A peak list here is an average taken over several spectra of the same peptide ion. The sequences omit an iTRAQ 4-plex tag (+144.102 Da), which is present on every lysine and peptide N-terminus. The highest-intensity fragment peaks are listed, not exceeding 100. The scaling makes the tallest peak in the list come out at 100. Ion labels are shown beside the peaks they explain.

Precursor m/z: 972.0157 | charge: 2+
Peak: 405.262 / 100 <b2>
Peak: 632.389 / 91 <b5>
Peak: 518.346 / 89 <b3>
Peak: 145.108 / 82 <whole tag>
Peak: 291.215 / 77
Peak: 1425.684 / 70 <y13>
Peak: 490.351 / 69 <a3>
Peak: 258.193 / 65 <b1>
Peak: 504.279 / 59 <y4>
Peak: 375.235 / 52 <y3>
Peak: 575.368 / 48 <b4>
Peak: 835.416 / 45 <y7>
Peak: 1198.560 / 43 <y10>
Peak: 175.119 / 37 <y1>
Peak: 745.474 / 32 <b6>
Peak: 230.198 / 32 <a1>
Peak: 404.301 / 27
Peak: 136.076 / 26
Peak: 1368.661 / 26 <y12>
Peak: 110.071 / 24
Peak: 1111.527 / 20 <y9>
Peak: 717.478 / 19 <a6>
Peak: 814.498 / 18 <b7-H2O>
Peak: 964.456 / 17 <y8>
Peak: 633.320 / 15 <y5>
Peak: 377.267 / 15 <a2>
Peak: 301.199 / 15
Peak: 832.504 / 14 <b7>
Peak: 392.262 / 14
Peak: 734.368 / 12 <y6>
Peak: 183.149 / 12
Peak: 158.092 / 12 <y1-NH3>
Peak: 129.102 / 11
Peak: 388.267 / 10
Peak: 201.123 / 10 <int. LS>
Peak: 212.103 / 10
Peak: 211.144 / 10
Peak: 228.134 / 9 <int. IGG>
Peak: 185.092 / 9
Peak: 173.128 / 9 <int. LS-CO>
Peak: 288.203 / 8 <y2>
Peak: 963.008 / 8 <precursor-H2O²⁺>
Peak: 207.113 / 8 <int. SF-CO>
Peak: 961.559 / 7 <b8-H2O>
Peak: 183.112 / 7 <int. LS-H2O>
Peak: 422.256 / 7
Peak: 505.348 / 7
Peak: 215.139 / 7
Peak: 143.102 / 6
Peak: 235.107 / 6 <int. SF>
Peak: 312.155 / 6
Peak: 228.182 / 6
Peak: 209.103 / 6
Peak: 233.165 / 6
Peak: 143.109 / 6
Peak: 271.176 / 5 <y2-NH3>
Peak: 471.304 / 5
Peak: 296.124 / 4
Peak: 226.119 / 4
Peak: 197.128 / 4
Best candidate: LFIGGLSFETTEESLR
Match confidence: 0.99
Theoretical neutral mass: 1942.0169 Da; Matched intensity: 78%; Bond coverage: 15 of 15

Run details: The analysed material came from Plasmodium falciparum. Note that fragmentation was by HCD.